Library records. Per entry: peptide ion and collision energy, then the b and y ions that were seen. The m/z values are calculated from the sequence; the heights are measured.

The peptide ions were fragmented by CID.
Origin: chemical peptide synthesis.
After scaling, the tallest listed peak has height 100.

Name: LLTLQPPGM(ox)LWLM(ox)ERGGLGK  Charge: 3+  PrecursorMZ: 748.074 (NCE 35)
productMz 227.175, intensity 1, ion b2+
productMz 294.185, intensity 1, ion y6++
productMz 328.223, intensity 3, ion b3+
productMz 431.261, intensity 1, ion y5+
productMz 432.224, intensity 1, ion y8++
productMz 441.307, intensity 2, ion b4+
productMz 488.766, intensity 1, ion y9++
productMz 569.366, intensity 12, ion b5+
productMz 581.805, intensity 1, ion y10++
productMz 587.362, intensity 1, ion y6+
productMz 638.348, intensity 1, ion y11++
productMz 711.865, intensity 1, ion y12++
productMz 716.405, intensity 1, ion y7+
productMz 740.376, intensity 1, ion y13++
productMz 763.471, intensity 1, ion b7+
productMz 788.902, intensity 2, ion y14++
productMz 820.493, intensity 1, ion b8+
productMz 837.429, intensity 100, ion y15++
productMz 863.440, intensity 1, ion y8+
productMz 901.458, intensity 18, ion y16++
productMz 934.992, intensity 1, ion b16++
productMz 958.000, intensity 6, ion y17++
productMz 963.502, intensity 1, ion b17++
productMz 967.528, intensity 1, ion b9+
productMz 976.524, intensity 1, ion y9+
productMz 1020.044, intensity 1, ion b18++
productMz 1048.555, intensity 1, ion b19++
productMz 1080.612, intensity 1, ion b10+
productMz 1162.604, intensity 1, ion y10+
productMz 1266.692, intensity 1, ion b11+

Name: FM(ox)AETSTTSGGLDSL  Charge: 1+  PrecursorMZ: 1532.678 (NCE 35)
productMz 447.245, intensity 1, ion y4+
productMz 495.191, intensity 3, ion b4+
productMz 504.266, intensity 1, ion y5+
productMz 561.288, intensity 5, ion y6+
productMz 596.238, intensity 7, ion b5+
productMz 648.320, intensity 12, ion y7+
productMz 683.271, intensity 11, ion b6+
productMz 749.368, intensity 28, ion y8+
productMz 784.318, intensity 10, ion b7+
productMz 850.415, intensity 29, ion y9+
productMz 885.366, intensity 14, ion b8+
productMz 937.447, intensity 31, ion y10+
productMz 972.398, intensity 12, ion b9+
productMz 1029.419, intensity 8, ion b10+
productMz 1038.495, intensity 38, ion y11+
productMz 1086.441, intensity 12, ion b11+
productMz 1167.538, intensity 14, ion y12+
productMz 1199.525, intensity 43, ion b12+
productMz 1238.575, intensity 35, ion y13+
productMz 1314.552, intensity 100, ion b13+
productMz 1385.610, intensity 2, ion y14+
productMz 1401.584, intensity 58, ion b14+

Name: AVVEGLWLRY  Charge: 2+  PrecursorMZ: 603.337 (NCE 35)
productMz 171.113, intensity 1, ion b2+
productMz 182.081, intensity 4, ion y1+
productMz 270.181, intensity 7, ion b3+
productMz 338.182, intensity 20, ion y2+
productMz 399.224, intensity 10, ion b4+
productMz 451.266, intensity 19, ion y3+
productMz 456.245, intensity 7, ion b5+
productMz 468.751, intensity 1, ion y7++
productMz 512.801, intensity 100, ion b9++
productMz 518.285, intensity 35, ion y8++
productMz 567.819, intensity 2, ion y9++
productMz 569.329, intensity 22, ion b6+
productMz 637.346, intensity 39, ion y4+
productMz 750.430, intensity 7, ion y5+
productMz 755.409, intensity 14, ion b7+
productMz 807.451, intensity 29, ion y6+
productMz 868.493, intensity 12, ion b8+
productMz 936.494, intensity 17, ion y7+
productMz 1024.594, intensity 19, ion b9+
productMz 1035.562, intensity 13, ion y8+
productMz 1134.631, intensity 1, ion y9+

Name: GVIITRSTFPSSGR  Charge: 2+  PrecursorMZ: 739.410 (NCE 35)
productMz 232.140, intensity 2, ion y2+
productMz 270.181, intensity 19, ion b3+
productMz 319.172, intensity 2, ion y3+
productMz 364.227, intensity 3, ion b7++
productMz 376.190, intensity 2, ion y7++
productMz 383.265, intensity 6, ion b4+
productMz 406.204, intensity 3, ion y4+
productMz 484.313, intensity 6, ion b5+
productMz 488.285, intensity 5, ion b9++
productMz 497.757, intensity 19, ion y9++
productMz 503.257, intensity 79, ion y5+
productMz 548.281, intensity 10, ion y10++
productMz 580.327, intensity 2, ion b11++
productMz 604.823, intensity 17, ion y11++
productMz 640.414, intensity 36, ion b6+
productMz 650.326, intensity 41, ion y6+
productMz 652.354, intensity 5, ion b13++
productMz 661.365, intensity 15, ion y12++
productMz 727.446, intensity 9, ion b7+
productMz 751.373, intensity 24, ion y7+
productMz 828.494, intensity 19, ion b8+
productMz 838.405, intensity 86, ion y8+
productMz 975.562, intensity 100, ion b9+
productMz 994.506, intensity 5, ion y9+
productMz 1072.615, intensity 3, ion b10+
productMz 1095.554, intensity 7, ion y10+
productMz 1159.647, intensity 14, ion b11+
productMz 1208.638, intensity 4, ion y11+
productMz 1246.679, intensity 13, ion b12+
productMz 1303.700, intensity 24, ion b13+
productMz 1321.722, intensity 25, ion y12+

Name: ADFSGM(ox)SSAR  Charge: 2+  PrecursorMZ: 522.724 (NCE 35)
productMz 175.119, intensity 2, ion y1+
productMz 187.071, intensity 2, ion b2+
productMz 246.156, intensity 5, ion y2+
productMz 284.131, intensity 1, ion y5++
productMz 312.642, intensity 1, ion y6++
productMz 333.188, intensity 7, ion y3+
productMz 334.140, intensity 10, ion b3+
productMz 356.158, intensity 3, ion y7++
productMz 420.220, intensity 23, ion y4+
productMz 421.172, intensity 17, ion b4+
productMz 429.692, intensity 100, ion y8++
productMz 478.193, intensity 6, ion b5+
productMz 487.206, intensity 10, ion y9++
productMz 567.255, intensity 9, ion y5+
productMz 624.277, intensity 45, ion y6+
productMz 625.229, intensity 17, ion b6+
productMz 711.309, intensity 46, ion y7+
productMz 712.261, intensity 13, ion b7+
productMz 799.293, intensity 3, ion b8+
productMz 858.377, intensity 11, ion y8+
productMz 870.330, intensity 2, ion b9+
productMz 973.404, intensity 1, ion y9+

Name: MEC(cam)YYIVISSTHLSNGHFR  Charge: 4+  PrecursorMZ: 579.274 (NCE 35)
productMz 175.119, intensity 3, ion y1+
productMz 210.775, intensity 4, ion y5+++
productMz 230.127, intensity 1, ion y3++
productMz 239.786, intensity 1, ion y6+++
productMz 261.090, intensity 11, ion b2+
productMz 277.480, intensity 1, ion y7+++
productMz 322.187, intensity 3, ion y2+
productMz 323.167, intensity 1, ion y8+++
productMz 356.849, intensity 3, ion y9+++
productMz 359.175, intensity 2, ion y6++
productMz 385.860, intensity 4, ion y10+++
productMz 414.871, intensity 6, ion y11+++
productMz 421.121, intensity 8, ion b3+
productMz 452.565, intensity 23, ion y12+++
productMz 459.246, intensity 2, ion y3+
productMz 484.246, intensity 9, ion y8++
productMz 485.588, intensity 24, ion y13+++
productMz 516.268, intensity 7, ion y4+
productMz 523.283, intensity 9, ion y14+++
productMz 534.770, intensity 9, ion y9++
productMz 584.184, intensity 1, ion b4+
productMz 621.802, intensity 90, ion y11++
productMz 630.311, intensity 3, ion y5+
productMz 631.992, intensity 9, ion y16+++
productMz 678.344, intensity 100, ion y12++
productMz 685.335, intensity 73, ion y17+++
productMz 713.992, intensity 1, ion b18+++
productMz 717.343, intensity 6, ion y6+
productMz 727.879, intensity 64, ion y13++
productMz 728.349, intensity 64, ion y18+++
productMz 747.248, intensity 27, ion b5+
productMz 784.421, intensity 15, ion y14++
productMz 799.373, intensity 1, ion b13++
productMz 830.427, intensity 3, ion y7+
productMz 860.332, intensity 28, ion b6+
productMz 865.952, intensity 8, ion y15++
productMz 899.911, intensity 2, ion b15++
productMz 928.421, intensity 2, ion b16++
productMz 947.484, intensity 16, ion y16++
productMz 959.400, intensity 22, ion b7+
productMz 967.486, intensity 1, ion y8+
productMz 1027.499, intensity 1, ion y17++
productMz 1068.533, intensity 1, ion y9+
productMz 1072.484, intensity 2, ion b8+
productMz 1155.565, intensity 1, ion y10+